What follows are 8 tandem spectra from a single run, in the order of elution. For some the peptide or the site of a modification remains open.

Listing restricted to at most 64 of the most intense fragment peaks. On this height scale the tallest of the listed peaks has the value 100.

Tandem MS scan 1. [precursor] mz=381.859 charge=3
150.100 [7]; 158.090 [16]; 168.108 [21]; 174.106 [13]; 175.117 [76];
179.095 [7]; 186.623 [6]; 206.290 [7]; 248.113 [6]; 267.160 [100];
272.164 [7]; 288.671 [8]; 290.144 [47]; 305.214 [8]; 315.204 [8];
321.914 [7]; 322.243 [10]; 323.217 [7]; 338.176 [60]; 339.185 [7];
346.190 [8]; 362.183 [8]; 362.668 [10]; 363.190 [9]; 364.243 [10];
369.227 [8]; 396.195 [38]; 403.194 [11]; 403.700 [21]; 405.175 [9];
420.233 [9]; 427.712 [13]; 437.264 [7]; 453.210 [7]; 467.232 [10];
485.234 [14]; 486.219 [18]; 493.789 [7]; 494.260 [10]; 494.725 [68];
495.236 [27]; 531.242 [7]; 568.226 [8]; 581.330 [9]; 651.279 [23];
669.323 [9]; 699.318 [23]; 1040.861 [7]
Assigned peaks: nothing assigned
Rank 1: no reliable match

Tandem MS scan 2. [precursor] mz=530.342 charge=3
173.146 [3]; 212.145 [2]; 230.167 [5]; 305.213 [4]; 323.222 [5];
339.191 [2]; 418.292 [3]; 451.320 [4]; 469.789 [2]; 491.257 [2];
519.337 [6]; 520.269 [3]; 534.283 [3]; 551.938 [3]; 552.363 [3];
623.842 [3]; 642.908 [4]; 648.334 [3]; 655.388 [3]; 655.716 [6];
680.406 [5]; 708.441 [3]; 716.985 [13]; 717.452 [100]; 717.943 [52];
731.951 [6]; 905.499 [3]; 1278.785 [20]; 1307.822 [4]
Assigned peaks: 305.213 = tag ion | 323.222 = b_3(2+) | 451.320 = y_1 | 519.337 = b_6(2+) | 552.363 = y_2
Rank 1: [+304.2071]-LARHRVTK[+304.2071]
Confidence: 0.80
Alternatives: none of these (prob. 0.20)

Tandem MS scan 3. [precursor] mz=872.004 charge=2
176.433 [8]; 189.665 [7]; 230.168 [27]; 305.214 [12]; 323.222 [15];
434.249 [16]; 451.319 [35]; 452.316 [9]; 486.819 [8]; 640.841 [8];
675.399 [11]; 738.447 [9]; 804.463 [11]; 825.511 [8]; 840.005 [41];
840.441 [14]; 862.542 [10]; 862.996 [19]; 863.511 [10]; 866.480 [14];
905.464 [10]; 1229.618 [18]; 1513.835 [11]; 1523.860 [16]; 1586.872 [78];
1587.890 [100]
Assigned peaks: nothing assigned
Rank 1: not identified

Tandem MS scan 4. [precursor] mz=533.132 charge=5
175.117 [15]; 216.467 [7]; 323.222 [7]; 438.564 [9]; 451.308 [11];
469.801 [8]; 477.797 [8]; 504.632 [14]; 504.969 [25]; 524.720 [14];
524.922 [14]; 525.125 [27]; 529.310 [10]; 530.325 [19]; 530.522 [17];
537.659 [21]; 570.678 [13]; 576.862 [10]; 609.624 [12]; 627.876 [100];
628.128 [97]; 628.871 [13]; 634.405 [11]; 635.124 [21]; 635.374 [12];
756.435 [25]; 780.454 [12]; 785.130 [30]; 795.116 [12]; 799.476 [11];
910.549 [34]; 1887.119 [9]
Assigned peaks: nothing assigned
Rank 1: no peptide assigned

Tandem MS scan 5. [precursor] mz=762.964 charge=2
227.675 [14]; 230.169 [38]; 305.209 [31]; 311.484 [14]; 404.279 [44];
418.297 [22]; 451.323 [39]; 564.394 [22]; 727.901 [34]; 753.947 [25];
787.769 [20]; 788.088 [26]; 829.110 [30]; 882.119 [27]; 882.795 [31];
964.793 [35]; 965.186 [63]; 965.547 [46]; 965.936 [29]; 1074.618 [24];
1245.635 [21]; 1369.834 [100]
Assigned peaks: nothing assigned
Rank 1: not identified

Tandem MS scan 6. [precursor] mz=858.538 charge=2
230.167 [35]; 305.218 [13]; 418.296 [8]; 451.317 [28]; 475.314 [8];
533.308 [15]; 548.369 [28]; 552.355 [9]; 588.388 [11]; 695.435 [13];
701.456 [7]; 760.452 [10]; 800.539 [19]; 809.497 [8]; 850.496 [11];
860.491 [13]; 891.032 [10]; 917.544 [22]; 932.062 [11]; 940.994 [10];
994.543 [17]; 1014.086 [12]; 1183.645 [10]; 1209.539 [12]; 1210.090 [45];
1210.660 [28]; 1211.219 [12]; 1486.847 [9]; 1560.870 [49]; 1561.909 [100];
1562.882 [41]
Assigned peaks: nothing assigned
Rank 1: unidentified

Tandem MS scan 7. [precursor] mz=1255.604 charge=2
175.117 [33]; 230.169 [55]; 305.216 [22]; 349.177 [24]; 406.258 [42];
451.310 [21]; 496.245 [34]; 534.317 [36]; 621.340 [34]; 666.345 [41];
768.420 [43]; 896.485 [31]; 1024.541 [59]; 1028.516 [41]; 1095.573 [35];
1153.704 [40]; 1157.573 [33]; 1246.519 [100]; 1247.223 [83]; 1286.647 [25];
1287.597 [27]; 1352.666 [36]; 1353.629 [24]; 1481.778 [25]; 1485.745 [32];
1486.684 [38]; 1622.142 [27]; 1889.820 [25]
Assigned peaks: nothing assigned
Rank 1: not identified

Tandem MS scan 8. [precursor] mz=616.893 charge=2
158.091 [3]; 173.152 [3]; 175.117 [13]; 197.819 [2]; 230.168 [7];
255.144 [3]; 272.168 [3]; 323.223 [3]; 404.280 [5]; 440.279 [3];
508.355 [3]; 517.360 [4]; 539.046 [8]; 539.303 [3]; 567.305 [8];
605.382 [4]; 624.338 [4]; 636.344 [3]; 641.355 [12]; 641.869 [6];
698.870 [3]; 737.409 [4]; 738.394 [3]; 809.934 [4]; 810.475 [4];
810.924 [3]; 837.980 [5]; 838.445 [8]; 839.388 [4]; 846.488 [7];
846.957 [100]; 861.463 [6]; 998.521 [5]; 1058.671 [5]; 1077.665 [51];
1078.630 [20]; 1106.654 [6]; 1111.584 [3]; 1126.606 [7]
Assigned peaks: nothing assigned
Rank 1: none found

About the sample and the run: Species listed for the study: Homo sapiens and Bos taurus. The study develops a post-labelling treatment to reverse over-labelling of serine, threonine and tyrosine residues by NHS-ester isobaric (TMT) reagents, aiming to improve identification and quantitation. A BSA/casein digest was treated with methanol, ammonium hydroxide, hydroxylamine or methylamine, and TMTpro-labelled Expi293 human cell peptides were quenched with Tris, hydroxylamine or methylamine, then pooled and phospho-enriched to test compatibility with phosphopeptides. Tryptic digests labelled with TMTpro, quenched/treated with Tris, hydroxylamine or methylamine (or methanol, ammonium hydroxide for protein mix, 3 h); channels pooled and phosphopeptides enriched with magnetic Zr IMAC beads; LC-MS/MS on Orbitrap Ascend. Experimental condition: strain: Expi293; material: cell line tryptic peptides; treatment: Tris quench. Proteins were cut into peptides with trypsin. Peptides were fragmented with HCD and the spectra were recorded on Orbitrap Ascend.